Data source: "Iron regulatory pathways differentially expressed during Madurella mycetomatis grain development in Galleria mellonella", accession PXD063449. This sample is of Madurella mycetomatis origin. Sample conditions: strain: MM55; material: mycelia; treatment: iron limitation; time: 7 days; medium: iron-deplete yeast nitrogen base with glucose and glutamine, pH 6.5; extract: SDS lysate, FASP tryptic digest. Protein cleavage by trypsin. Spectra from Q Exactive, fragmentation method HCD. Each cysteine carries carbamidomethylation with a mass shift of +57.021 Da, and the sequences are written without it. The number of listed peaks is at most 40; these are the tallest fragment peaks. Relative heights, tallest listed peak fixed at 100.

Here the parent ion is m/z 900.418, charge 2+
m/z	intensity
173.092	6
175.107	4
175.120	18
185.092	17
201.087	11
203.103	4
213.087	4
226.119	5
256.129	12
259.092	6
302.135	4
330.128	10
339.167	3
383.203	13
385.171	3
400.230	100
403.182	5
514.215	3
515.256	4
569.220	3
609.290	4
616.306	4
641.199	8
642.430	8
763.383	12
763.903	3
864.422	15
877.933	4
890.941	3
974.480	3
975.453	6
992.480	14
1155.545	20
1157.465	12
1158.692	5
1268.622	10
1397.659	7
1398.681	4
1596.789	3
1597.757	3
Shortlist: {"TTAEELYQTFTDPQR": "90%"}
PTMs: none | Matched intensity: 81% | Backbone bonds with an ion: 10 of 14 | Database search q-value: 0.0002 | Protein: Activator of Hsp90 ATPase AHSA1-like N-terminal domain-containing protein (MMYC01_209706, A0A175VRY3) | Protein positions: 202-216 | Organism: Madurella mycetomatis | Order not shown by the fragments: A3-E4, T9-F10, P13-Q14
Ions assigned:
173.092	6	TA internal
175.107	4	a2
175.120	18	y1
185.092	17	b2-H2O
201.087	11	AE internal
203.103	4	b2
213.087	4	DP internal
226.119	5	PQ internal
256.129	12	b3-H2O
259.092	6	EE internal
302.135	4	TAE internal
330.128	10	AEE internal
339.167	3	unknown
383.203	13	y3-NH3
385.171	3	b4-H2O
400.230	100	y3
403.182	5	b4
514.215	3	b5-H2O
515.256	4	y4
569.220	3	unknown
609.290	4	unknown
616.306	4	y5
641.199	8	unknown
642.430	8	unknown
763.383	12	unknown
763.903	3	unknown
864.422	15	y7
877.933	4	unknown
890.941	3	unknown
974.480	3	unknown
975.453	6	y8-NH3
992.480	14	y8
1155.545	20	y9
1157.465	12	unknown
1158.692	5	unknown
1268.622	10	y10
1397.659	7	y11
1398.681	4	unknown
1596.789	3	unknown
1597.757	3	y13